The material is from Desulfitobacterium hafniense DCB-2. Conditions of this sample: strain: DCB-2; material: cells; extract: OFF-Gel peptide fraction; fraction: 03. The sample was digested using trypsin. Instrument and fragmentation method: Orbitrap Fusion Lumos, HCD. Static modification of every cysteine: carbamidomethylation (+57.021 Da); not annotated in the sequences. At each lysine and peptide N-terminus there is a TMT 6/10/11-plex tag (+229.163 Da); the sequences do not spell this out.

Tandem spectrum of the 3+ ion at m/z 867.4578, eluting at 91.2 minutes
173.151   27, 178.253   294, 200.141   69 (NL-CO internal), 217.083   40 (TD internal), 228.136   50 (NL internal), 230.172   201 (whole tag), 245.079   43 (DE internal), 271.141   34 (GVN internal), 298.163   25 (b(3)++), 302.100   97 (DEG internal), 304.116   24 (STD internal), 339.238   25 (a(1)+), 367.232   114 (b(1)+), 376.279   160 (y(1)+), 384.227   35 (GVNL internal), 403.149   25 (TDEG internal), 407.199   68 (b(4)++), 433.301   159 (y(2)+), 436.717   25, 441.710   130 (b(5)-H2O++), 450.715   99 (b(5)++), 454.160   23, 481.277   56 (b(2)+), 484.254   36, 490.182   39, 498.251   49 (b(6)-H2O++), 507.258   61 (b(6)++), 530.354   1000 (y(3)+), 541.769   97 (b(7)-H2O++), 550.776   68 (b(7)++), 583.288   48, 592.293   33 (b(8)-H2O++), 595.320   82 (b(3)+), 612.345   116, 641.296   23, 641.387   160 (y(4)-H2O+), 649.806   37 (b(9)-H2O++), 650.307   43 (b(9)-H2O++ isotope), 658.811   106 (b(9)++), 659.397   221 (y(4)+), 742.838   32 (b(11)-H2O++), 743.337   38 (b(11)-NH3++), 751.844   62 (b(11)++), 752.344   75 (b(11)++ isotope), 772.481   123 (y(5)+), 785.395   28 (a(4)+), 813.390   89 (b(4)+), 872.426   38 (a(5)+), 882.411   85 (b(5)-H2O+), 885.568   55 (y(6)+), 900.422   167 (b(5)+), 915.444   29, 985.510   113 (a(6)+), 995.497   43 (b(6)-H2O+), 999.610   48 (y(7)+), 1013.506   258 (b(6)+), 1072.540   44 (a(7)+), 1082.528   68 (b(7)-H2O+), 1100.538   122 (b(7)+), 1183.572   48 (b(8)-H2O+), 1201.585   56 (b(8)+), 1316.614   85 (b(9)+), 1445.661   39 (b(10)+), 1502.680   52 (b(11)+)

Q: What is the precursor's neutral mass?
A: Using (m/z − 1.00728) × 3, the mass is 2599.352 Da.

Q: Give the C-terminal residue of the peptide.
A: It is lysine (K).

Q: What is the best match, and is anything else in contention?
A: HNNW[Dioxidation]SLSTDEGVNLLEPGK (confidence 0.90)